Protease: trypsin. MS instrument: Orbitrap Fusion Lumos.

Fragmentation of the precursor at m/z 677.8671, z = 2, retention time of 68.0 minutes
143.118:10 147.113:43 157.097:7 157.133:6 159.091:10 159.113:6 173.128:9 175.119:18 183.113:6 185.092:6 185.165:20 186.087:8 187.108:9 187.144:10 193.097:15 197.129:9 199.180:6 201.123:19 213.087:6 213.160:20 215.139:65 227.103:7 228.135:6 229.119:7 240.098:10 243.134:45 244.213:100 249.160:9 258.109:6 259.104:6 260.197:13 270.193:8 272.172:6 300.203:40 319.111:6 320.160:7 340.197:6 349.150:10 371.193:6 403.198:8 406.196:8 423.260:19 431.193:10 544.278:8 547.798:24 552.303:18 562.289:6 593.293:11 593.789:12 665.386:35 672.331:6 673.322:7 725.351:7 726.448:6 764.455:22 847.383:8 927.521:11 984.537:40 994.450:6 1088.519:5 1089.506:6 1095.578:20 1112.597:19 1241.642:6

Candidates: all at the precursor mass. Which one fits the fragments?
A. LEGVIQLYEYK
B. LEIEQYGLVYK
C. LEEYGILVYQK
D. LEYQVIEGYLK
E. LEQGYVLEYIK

E

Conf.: firm, 99%
Interpreted peaks: 215.139 a2; 243.134 b2; 147.113 y1; 984.537 y8; 665.386 y5; 547.798 y9-H2O++; 764.455 y6; 1095.578 y9-NH3; 185.165 internal VL-CO; 213.160 internal VL; 423.260 y3; 1112.597 y9; 552.303 y4; 260.197 y2; 927.521 y7; 240.098 internal EQ-H2O; 349.150 internal QGY; 406.196 internal LEY; 186.087 internal QG; 673.322 b6-NH3; 320.160 internal GYV; 258.109 internal EQ; 672.331 b6-H2O; 371.193 b3; 1241.642 y10